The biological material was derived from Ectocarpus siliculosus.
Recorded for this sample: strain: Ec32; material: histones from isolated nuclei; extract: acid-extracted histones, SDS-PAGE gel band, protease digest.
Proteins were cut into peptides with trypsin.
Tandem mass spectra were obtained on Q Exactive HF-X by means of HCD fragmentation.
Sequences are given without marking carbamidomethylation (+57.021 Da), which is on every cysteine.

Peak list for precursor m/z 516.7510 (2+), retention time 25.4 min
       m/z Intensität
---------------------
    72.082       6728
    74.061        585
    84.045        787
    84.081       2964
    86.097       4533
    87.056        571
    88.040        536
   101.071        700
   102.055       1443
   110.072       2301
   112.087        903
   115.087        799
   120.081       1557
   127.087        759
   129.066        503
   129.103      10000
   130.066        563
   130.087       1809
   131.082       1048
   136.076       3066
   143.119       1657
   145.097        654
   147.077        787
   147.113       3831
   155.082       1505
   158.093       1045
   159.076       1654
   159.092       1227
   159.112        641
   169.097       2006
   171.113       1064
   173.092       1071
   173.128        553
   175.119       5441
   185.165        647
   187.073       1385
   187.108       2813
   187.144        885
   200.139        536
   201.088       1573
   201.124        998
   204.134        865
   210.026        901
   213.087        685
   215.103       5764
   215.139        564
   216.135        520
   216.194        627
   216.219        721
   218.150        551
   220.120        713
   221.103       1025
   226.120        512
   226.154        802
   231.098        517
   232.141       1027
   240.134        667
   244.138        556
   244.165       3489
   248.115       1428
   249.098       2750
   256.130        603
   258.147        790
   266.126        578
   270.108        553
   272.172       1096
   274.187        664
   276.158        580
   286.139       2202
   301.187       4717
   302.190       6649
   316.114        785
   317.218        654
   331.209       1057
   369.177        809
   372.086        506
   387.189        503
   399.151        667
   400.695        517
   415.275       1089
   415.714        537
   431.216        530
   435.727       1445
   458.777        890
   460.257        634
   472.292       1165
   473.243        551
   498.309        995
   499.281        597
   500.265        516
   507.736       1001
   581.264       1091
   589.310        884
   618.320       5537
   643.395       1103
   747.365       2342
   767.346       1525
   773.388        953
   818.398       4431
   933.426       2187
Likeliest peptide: VDAETGEVGR, probability 0.99
Modified residues: none
Molecular formula: C41H69N13O18
Protein match: acylaminoacyl-peptidase (Esi_0207_0039, D7FQR6)
Taxon: Ectocarpus siliculosus
Observed mass: 1031.487 Da
Matched peaks: 72.082 Imm-V, 215.103 b2+, 618.320 y6+, 175.119 y1+, 818.398 y8+, 187.108 a2+, 747.365 y7+, 286.139 b3+, 933.426 y9+, 102.055 Imm-E, 331.209 y3+, 158.093 y1-NH3+, 232.141 y2+, 112.087 Imm-R-NH3, 258.147 a3+, 84.045 Imm-E-H2O, 316.114 internal DAE, 74.061 Imm-T, 88.040 Imm-D, 400.695 y8-H2O++, 387.189 internal TGEV